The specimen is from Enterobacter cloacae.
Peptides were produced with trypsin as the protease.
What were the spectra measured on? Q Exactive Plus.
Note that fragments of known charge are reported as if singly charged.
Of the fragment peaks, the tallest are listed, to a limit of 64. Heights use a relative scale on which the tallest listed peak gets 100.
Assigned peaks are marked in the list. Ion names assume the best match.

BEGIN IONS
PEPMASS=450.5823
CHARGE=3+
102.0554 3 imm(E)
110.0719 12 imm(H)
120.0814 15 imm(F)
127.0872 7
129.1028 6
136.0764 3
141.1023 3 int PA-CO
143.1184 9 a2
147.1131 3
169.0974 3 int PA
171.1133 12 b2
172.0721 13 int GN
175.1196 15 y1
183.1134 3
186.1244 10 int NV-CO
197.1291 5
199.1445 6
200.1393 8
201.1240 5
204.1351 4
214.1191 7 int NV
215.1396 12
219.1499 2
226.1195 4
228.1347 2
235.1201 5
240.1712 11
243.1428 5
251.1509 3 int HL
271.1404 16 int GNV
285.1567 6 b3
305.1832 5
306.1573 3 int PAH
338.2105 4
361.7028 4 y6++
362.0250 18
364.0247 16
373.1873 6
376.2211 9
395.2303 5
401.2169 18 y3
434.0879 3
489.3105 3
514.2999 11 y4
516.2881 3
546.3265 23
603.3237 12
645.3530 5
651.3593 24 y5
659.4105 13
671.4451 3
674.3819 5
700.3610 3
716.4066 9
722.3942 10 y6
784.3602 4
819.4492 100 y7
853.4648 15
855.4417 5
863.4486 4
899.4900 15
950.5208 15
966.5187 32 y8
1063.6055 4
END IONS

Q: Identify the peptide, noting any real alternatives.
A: LGNVFPAHLPER
Match probability: 0.99
Alternative assignments: none

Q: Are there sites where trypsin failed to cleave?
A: Zero.

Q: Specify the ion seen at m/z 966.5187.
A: That peak, m/z 966.5187, is y8: the last 8 residues (FPAHLPER), charge 1+.

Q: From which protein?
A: Quinone-dependent D-lactate dehydrogenase (dld, A0ABD0BRJ8), residues 369 to 380.